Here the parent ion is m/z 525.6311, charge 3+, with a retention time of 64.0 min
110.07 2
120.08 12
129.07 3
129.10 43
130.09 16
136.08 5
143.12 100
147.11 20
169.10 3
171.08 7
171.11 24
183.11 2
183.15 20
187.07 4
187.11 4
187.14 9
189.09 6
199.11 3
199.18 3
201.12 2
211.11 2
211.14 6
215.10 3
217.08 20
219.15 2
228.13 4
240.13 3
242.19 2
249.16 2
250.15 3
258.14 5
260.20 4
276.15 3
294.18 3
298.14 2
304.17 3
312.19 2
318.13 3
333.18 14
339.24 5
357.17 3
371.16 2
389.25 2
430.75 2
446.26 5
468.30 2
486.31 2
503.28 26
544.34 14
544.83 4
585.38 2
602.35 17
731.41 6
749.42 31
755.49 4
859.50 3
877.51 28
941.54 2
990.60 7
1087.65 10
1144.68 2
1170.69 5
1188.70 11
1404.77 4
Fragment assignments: 147.11: y1, 276.15: y2, 333.18: y3, 446.26: y4, 503.28: y5, 602.35: y6, 749.42: y7, 877.51: y8, 990.60: y9, 1087.65: y10, 1188.70: y11, 1404.77: y13, 171.11: b2, 129.10: y1-H2O, 130.09: y1-NH3, 258.14: y2-H2O, 731.41: y7-H2O, 859.50: y8-H2O, 430.75: y8-NH3(2+), 1170.69: y11-H2O, 143.12: a2, 183.11: internal-VT-H2O, 183.15: internal-PI-CO, 187.07: internal-GE, 189.09: internal-TD-CO, 199.11: internal-TP, 201.12: internal-VT, 211.14: internal-PI, 217.08: internal-TD, 228.13: internal-GLG, 242.19: internal-IK, 294.18: internal-TPI-H2O, 304.17: internal-FVG, 312.19: internal-TPI, 318.13: internal-TDT, 339.24: internal-PIK, 357.17: internal-GLGE, 389.25: internal-IKF, 486.31: internal-PIKF, 585.38: internal-PIKFV, 120.08: F immonium
Peptide: AVTDTPIKFVGLGEK
Conf.: high, 99%
Mods: none; Molecular formula: C72H119N17O22; Theoretical neutral mass: 1573.8716 Da; Mass error: -0.1 ppm; Matched intensity: 85%; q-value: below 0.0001

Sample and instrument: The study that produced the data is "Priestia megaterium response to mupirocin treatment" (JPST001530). Sample: Priestia megaterium NBRC 15308 = ATCC 14581. Experimental condition: strain: NBRC 15308 (ATCC 14581). The sample was digested using trypsin. The experiment used Q Exactive as its mass spectrometer.